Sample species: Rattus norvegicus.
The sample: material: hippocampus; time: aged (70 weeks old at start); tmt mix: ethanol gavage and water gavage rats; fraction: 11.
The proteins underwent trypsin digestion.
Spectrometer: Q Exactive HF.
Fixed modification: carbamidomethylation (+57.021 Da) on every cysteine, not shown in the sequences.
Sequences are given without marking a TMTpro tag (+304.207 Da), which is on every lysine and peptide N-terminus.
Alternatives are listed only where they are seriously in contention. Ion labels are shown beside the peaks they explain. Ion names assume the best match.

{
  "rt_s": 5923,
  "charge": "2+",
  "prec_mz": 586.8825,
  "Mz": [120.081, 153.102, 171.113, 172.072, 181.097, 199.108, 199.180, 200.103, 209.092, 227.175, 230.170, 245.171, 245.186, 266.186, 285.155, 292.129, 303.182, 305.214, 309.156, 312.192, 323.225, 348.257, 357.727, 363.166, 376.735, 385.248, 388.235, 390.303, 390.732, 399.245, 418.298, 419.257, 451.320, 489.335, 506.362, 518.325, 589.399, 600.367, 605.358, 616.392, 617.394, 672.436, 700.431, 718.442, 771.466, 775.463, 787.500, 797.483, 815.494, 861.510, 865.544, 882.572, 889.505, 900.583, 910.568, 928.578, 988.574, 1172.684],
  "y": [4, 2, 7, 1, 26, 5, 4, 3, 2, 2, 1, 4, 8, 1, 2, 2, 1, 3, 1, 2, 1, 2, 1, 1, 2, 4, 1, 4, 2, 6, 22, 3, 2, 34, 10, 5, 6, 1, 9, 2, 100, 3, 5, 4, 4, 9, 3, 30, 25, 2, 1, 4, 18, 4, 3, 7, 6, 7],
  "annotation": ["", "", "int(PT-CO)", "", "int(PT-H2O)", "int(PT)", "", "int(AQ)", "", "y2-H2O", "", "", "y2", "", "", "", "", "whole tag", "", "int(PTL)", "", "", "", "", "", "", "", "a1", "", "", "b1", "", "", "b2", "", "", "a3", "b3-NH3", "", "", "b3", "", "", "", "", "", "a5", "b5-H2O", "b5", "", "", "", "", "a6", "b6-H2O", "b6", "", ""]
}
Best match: IAQPTLLL (0.95)
Bonds covered: 5 of 7 | Cleavage: one end was not made by the enzyme